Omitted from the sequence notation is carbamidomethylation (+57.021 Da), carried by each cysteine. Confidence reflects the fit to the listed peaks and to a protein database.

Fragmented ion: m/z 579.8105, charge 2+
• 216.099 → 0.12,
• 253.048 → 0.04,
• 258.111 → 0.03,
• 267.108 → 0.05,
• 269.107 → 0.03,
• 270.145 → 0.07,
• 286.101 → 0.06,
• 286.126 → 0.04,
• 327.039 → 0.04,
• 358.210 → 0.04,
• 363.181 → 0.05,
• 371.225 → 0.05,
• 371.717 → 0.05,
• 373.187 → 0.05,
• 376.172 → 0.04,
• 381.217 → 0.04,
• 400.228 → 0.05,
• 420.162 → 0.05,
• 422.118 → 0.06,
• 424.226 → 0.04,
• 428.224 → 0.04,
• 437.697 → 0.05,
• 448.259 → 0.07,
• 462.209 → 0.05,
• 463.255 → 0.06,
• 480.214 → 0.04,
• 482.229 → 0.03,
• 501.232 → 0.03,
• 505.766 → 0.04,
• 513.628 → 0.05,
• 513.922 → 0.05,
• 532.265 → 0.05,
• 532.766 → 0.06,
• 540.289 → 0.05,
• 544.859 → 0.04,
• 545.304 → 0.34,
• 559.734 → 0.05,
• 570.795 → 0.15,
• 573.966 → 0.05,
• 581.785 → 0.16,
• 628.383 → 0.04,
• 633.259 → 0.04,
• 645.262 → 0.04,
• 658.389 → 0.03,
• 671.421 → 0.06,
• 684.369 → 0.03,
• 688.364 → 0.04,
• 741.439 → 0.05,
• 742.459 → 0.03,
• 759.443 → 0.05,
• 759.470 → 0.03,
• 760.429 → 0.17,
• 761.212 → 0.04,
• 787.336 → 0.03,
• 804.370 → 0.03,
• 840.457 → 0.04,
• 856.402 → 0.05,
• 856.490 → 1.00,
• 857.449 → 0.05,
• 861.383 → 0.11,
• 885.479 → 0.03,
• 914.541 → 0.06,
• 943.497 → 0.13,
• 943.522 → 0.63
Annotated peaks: y5 = 545.304, y6 = 658.389, y7 = 759.443, y8 = 856.490, y9 = 943.522, b2 = 216.099, b5 = 501.232, y9-H2O 2+ = 463.255, b3-NH3 = 286.101
Best candidate: NTSPTIDAIAR (prob. 99%)
Modified residues: none
Error: +2.1 ppm
Protein match: Sulfatase (BruAb2_1121, Q576E2)
Residues: 24-34
Taxon: Brucella abortus
Stretches of unproven order: N1-T2, D7-R11

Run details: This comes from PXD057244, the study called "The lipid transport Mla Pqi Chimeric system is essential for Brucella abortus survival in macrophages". The sample was sourced from Brucella abortus. The proteins had been digested by trypsin. Measured on timsTOF Pro.